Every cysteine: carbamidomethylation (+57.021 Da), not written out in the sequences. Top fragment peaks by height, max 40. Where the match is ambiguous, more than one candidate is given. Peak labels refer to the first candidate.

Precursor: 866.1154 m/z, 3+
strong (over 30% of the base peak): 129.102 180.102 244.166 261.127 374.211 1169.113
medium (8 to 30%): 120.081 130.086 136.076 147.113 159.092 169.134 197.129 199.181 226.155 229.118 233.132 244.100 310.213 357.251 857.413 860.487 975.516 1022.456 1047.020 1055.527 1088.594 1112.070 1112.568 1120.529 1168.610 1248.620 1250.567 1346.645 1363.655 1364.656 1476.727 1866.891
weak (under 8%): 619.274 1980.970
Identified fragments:
147.113,y1 +K
244.166,y2 +P
357.251,y3 +L
860.487,y7
975.516,y8 +D
1088.594,y9 +I
1055.527,y17++
1112.070,y18++ +I
1168.610,y19++ +L
261.127,b2 +IM(ox)
374.211,b3 +L
1047.020,b17++
129.102,y1-H2O
130.086,y1-NH3
226.155,y2-H2O
197.129,b2-CH4SO
310.213,b3-CH4SO
233.132,a2
229.118,int ID
120.081,Imm-F
136.076,Imm-Y
1112.568,y18++ iso1
Shortlist:
* IM(ox)LISNEDREYKIDIENFLPK (99%)
Molecular formula: C116H186N28O37S
Mass error: -0.4 ppm
Cleavages seen: 10 of 20

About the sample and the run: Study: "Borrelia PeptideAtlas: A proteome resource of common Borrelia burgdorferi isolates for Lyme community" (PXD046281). Origin (species): Borreliella burgdorferi. Sample conditions: run type: fraction series; strain: B31-5A4; extract: total proteome, high pH reversed-phase fractionation; fraction: fraction 8.